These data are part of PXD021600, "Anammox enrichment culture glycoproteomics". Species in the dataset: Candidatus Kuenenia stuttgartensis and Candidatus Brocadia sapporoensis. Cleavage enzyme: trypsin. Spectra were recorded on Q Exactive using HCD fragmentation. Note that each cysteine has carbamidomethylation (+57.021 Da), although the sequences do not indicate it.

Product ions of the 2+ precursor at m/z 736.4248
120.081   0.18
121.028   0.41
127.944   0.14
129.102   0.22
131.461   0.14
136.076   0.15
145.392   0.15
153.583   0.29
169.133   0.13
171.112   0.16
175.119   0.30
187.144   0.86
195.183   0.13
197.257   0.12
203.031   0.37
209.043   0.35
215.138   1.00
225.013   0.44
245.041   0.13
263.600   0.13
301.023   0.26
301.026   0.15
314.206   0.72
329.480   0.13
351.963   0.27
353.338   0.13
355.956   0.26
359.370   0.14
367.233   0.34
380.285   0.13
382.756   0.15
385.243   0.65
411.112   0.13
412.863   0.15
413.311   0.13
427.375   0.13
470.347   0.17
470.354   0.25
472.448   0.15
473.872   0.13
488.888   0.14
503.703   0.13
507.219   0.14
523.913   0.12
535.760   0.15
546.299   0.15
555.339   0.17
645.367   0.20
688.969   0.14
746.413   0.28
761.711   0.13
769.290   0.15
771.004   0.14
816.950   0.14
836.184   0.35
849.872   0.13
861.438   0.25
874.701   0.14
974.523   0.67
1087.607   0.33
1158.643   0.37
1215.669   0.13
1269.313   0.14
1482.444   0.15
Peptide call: TLVAILDTVGSINR (99%)
Mods: none
Chemical formula: C64H114N18O21
Monoisotopic mass: 1470.8406 Da
Precursor mass error: -3.8 ppm
Backbone bonds with an ion: 9 of 13
Order not shown by the fragments: T1-L2, G10-N13
Assignments: int. VA (171.11), y1 (175.12), a2 (187.14), b2 (215.14), b3 (314.21), b4-18 (367.23), b4 (385.24), y5 (546.30), y6 (645.37), y7 (746.41), y8 (861.44), y9 (974.52), y10 (1087.61), y11 (1158.64)